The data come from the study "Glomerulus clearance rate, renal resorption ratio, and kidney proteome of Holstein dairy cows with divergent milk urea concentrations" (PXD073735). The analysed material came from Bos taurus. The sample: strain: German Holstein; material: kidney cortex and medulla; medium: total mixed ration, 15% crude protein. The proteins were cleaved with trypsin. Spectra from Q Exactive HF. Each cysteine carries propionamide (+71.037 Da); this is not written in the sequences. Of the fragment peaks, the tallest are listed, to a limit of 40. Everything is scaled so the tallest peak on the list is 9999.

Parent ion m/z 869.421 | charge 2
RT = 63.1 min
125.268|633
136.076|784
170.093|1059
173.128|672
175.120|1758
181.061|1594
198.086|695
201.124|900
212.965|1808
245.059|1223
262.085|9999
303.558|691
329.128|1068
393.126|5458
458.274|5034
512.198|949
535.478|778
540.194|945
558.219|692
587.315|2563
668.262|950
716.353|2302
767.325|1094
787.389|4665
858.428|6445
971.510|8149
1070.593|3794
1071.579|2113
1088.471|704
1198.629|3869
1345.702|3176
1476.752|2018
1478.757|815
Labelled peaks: 175.12 y1 | 198.09 b2-CH4SO | 245.06 b2-NH3 | 262.09 b2 | 329.13 b3-CH4SO | 393.13 b3 | 458.27 y4 | 512.20 a4 | 540.19 b4 | 587.32 y5 | 668.26 b5 | 716.35 y6 | 767.33 b6 | 787.39 y7 | 858.43 y8 | 971.51 y9 | 1070.59 y10 | 1198.63 y11 | 1345.70 y12 | 1476.75 y13
Peptide call: NM[+15.9949]MFQVLAAEEPSVR 0.99
Matched intensity: 83%
Bond coverage: 11 of 14
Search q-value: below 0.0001
Source protein: Sepiapterin reductase (SPR, Q17QK8)
Protein positions: 184-198
Protein's organism: Bos taurus
Observed mass: 1736.827 Da